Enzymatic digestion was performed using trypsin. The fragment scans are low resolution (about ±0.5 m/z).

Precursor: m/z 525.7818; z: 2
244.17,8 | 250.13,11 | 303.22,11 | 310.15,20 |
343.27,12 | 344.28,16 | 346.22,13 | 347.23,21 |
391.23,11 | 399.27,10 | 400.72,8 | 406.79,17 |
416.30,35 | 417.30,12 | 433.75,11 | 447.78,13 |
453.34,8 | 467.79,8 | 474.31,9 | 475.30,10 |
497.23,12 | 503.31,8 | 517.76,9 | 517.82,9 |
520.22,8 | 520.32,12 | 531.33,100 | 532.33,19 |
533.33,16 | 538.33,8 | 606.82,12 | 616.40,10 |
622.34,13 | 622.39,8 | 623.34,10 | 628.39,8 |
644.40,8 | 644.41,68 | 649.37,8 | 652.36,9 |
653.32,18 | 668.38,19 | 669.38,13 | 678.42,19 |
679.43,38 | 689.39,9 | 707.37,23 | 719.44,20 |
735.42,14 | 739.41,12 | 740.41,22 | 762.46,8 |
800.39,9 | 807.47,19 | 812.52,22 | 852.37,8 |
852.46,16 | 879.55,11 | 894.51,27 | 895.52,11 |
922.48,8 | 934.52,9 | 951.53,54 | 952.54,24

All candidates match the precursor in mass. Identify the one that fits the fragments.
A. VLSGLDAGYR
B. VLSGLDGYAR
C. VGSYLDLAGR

Option C. b and y ions matched in the spectrum: 2 for A, 2 for B and 11 for C.

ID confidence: 99%
Annotation: y3 (303.22), y4 (416.30), y5 (531.33), y6 (644.41), y7 (807.47), y8 (894.51), y8^2 (447.78), y9 (951.53), b3 (244.17), b5 (520.32), y4-NH3 (399.27), y9-NH3 (934.52), y4 M+1 (417.30), y5 M+1 (532.33), y8 M+1 (895.52), y9 M+1 (952.54)